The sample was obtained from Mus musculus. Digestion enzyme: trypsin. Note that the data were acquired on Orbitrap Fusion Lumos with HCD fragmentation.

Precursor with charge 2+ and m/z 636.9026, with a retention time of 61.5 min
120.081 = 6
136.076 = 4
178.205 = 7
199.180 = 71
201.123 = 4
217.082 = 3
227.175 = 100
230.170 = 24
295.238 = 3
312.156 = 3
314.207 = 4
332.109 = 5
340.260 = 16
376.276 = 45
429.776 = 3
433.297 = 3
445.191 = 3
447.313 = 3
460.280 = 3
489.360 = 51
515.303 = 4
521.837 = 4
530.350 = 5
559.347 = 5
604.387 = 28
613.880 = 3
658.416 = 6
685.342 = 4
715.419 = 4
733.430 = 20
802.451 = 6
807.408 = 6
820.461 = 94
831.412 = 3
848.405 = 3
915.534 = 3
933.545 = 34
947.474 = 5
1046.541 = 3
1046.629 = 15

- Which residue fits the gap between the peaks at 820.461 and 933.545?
  The residue mass of leucine or isoleucine (L/I) is 113.084, which matches the gap of 113.084.

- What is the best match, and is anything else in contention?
  * ILLISEDLK[TMT6plex] | very strong

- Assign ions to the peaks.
  199.180 a2; 201.123 int(IS); 217.082 int(SE); 227.175 b2; 230.170 cleaved tag; 314.207 int(LIS); 332.109 int(SED); 340.260 b3; 376.276 y1; 445.191 int(ISED); 489.360 y2; 515.303 y7-NH3++; 604.387 y3; 715.419 y4-H2O; 733.430 y4; 802.451 y5-H2O; 820.461 y5; 915.534 y6-H2O; 933.545 y6; 1046.629 y7

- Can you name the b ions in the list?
  b2 and b3.

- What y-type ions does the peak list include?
  y1, y2, y3, y4, y5, y6 and y7.

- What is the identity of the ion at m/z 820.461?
  The peak at m/z 820.461 is assigned to y5, which represents the last 5 residues (SEDLK), charge 1+.